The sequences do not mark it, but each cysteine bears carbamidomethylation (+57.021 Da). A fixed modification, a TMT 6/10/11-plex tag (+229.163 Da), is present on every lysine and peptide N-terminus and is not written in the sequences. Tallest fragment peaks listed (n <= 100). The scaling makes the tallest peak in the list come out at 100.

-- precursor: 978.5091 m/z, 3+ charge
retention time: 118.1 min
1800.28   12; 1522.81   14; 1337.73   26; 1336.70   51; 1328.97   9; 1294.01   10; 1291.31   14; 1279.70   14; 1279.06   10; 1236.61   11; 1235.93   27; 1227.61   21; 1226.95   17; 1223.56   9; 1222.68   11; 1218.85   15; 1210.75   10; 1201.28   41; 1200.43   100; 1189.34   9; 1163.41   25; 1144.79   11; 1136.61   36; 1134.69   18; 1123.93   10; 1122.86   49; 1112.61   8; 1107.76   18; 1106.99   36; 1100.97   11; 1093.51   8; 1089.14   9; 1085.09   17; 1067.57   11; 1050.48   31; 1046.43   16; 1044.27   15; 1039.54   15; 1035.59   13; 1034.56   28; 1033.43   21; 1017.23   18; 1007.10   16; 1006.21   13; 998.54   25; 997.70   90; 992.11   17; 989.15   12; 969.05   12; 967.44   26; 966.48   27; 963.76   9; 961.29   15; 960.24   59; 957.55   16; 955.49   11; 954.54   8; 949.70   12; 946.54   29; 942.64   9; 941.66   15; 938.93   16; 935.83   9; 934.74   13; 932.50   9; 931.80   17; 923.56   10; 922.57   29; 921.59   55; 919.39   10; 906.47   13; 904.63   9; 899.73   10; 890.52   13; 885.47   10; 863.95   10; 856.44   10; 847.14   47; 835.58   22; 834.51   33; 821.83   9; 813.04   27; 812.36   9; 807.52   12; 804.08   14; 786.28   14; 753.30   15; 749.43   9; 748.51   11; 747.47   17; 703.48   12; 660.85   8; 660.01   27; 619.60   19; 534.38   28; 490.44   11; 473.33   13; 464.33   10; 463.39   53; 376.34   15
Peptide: M[+15.9949]SGDLSSN[+0.9840]VTVSVTSSTISSNVASK
How sure: 0.40
Competing matches: M[+15.9949]SGDLSSNVTVSVTSSTISSNVASK with an M+1 precursor (prob. 0.40)
Precursor neutral mass: 2932.505 Da
Fragment assignments, assuming the first:
mz,ion
376.34,y1
463.39,y2
534.38,y3
747.47,y5
804.08,b14-H2O++
813.04,b14++
834.51,y6
835.58,y6 13C
856.44,b15++
921.59,y7
922.57,y7 13C
941.66,b17-H2O++
1006.21,y18++
1007.10,b18++
1034.56,y8
1035.59,y8 13C
1050.48,b19++
1200.43,b22++
1222.68,y10
1223.56,y10 13C
1235.93,y23++

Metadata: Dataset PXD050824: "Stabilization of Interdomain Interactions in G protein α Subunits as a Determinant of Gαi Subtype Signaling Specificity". organism=Homo sapiens. Protease: trypsin. The instrument was Orbitrap Fusion, and the fragmentation method was CID. Low-resolution MS/MS; allow 0.5 m/z on fragment masses.